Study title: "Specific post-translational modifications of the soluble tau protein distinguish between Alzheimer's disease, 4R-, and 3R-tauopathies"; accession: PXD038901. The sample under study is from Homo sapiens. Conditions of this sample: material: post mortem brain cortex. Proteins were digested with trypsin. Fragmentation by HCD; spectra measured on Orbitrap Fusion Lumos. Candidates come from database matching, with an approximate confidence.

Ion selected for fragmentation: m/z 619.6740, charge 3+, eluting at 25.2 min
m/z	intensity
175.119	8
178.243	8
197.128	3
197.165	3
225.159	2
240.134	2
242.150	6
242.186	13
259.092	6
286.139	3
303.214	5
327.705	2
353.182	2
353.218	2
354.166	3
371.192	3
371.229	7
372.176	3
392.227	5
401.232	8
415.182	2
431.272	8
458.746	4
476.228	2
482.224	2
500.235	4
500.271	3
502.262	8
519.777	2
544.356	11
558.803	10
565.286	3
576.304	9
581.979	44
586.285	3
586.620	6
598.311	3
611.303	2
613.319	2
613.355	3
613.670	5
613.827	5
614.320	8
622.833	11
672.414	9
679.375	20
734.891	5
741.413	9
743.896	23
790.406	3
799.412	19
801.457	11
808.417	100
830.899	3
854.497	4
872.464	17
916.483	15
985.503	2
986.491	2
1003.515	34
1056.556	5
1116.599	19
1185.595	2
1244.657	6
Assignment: LKEELQLSDEQLQKR
P(correct): 99%
Calculated mass: 1856.0003 Da
Precursor mass error: -0.1 ppm
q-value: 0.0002
Protein: von Willebrand factor A domain-containing protein 8 (VWA8, A3KMH1)
Position in protein: 553-567
Organism: Homo sapiens
Neutral mass: 1856.000 Da
Fragment assignments:
- 808.417: y13^2
- 581.979: y14^3
- 1003.515: y8
- 743.896: y12^2
- 679.375: y11^2
- 1116.599: y9
- 799.412: y13-H2O^2
- 872.464: y14^2
- 916.483: y7
- 242.186: b2
- 622.833: y10^2
- 801.457: y6
- 544.356: y4
- 558.803: y9^2
- 672.414: y5
- 741.413: b6
- 401.232: y6^2
- 175.119: y1
- 431.272: y3
- 614.320: y10-NH3^2
- 502.262: y8^2
- 371.229: b3
- 242.150: int LQ
- 1244.657: y10
- 259.092: int EE
- 392.227: y6-H2O^2
- 613.670: p-H2O^3
- 303.214: y2
- 613.827: y10-H2O^2
- 734.891: y12-H2O^2
- 1056.556: b9
- 500.235: int EELQ
- 854.497: b7
- 458.746: y7^2
- 613.355: b5
- 500.271: b4
- 371.192: int ELQ
- 372.176: int EEL
- 354.166: int EEL-H2O
- 353.218: b3-H2O
- 986.491: y8-NH3
- 519.777: b9-H2O^2
- 1185.595: b10
- 225.159: b2-NH3
- 353.182: int ELQ-H2O
- 985.503: y8-H2O